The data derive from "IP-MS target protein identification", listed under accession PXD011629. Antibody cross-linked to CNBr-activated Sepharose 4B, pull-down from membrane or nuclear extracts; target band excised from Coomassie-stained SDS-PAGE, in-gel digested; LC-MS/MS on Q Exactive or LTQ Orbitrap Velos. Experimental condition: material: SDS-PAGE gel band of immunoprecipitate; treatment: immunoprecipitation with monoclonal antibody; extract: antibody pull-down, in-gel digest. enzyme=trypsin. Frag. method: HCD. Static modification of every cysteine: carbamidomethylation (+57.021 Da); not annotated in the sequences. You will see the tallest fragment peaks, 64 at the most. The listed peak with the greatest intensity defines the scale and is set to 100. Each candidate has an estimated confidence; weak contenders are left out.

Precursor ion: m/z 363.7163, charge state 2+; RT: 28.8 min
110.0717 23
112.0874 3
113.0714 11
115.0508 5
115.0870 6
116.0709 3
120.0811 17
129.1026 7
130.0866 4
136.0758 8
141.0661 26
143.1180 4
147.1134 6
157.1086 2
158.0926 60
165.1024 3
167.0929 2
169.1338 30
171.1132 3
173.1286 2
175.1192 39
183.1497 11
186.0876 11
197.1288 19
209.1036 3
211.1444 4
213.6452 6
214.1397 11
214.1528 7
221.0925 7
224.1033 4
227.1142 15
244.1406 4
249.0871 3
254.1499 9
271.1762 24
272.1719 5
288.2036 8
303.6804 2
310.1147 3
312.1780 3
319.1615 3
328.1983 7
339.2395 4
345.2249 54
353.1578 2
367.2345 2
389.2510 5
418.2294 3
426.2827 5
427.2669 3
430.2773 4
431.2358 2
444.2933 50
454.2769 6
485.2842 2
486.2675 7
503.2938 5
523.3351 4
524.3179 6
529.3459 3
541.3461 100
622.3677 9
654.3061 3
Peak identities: y1 (175.1192); y2 (288.2036); y3 (345.2249); y4 (444.2933); y5 (541.3461); y5^2 (271.1762); b2 (186.0876); y1-H2O (157.1086); y3-NH3 (328.1983); y4-H2O (426.2827); y4-NH3 (427.2669); y4-NH3^2 (214.1397); y5-NH3 (524.3179); a2 (158.0926); int(GI-CO) (143.1180); int(PV-CO) (169.1338); int(GI) (171.1132); int(PV) (197.1288); int(PVG) (254.1499); int(PVGI) (367.2345); immonium R-NH3 (112.0874)
Proposed sequence: NAPVGIR (high, 99%)
Mods: none; Calculated monoisotopic mass: 725.4184 Da; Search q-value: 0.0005; Protein match: Mitochondrial import inner membrane translocase subunit Tim17-B (TIMM17B, O60830); Taxon: Homo sapiens; Order taken from the database: N1-A2